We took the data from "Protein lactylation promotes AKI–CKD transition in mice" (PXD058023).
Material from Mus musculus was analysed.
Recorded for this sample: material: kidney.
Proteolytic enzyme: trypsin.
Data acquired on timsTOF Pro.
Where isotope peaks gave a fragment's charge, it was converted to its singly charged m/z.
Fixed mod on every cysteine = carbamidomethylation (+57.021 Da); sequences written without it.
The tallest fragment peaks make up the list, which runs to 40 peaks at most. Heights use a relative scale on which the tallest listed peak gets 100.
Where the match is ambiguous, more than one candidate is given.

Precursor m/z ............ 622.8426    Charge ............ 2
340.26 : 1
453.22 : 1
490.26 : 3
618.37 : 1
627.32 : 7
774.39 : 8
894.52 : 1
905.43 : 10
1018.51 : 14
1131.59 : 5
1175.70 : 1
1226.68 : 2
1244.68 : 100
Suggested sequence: LLLMFHSLDR (99%)
Modifications: none | Error: -3.3 ppm | Protein: Mitochondrial adenyl nucleotide antiporter SLC25A23 (Slc25a23, Q6GQS1) | Protein positions: 81-90 | Precursor neutral mass: 1243.671 Da | Stretches of unproven order: S7-R10
Peaks accounted for: b(3)+ at 340.26, y(7)++ at 453.22, y(4)+ at 490.26, b(5)+ at 618.37, y(5)+ at 627.32, y(6)+ at 774.39, y(7)+ at 905.43, y(8)+ at 1018.51, y(9)+ at 1131.59, prec+ at 1244.68